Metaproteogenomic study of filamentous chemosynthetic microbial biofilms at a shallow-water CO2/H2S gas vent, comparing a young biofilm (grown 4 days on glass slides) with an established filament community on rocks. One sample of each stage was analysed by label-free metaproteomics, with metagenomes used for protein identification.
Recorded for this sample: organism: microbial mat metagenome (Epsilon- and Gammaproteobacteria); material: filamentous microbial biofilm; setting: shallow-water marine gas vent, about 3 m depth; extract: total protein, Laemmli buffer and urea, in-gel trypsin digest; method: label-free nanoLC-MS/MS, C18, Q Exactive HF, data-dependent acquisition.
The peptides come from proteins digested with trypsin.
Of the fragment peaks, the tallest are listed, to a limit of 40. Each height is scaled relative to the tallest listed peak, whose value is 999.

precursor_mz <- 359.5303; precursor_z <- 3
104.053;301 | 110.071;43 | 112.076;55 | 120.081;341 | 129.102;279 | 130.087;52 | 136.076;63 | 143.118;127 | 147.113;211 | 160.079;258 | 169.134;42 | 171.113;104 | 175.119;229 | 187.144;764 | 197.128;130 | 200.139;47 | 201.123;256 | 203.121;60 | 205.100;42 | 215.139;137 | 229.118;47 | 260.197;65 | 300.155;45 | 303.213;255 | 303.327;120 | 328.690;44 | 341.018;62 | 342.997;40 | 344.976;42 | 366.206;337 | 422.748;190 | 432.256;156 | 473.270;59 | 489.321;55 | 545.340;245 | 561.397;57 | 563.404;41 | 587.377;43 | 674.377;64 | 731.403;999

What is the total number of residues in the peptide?
It contains 9 residues.

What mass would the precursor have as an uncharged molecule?
That works out to 1075.569 Da: (m/z − 1.00728) × 3.

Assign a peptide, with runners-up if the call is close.
* MTLGEIEKR - 0.99

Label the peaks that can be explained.
104.053 (immonium M), 143.118 (LG-CO internal), 171.113 (LG internal), 175.119 (y1+), 187.144 (TL-CO internal), 197.128 (TL-H2O internal), 205.100 (a2+), 215.139 (TL internal), 300.155 (LGE internal), 303.213 (y2+), 328.690 (y5-H2O++), 366.206 (y6++), 422.748 (y7++), 432.256 (y3+), 473.270 (y8++), 545.340 (y4+), 674.377 (y5+), 731.403 (y6+)

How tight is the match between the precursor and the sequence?
Error -0.5 ppm vs. calculated m/z 359.5305.

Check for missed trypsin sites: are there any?
Yes; the enzyme missed 1, after K8.

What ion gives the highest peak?
m/z 731.403 is y6+: the last 6 residues (GEIEKR), charge 1+.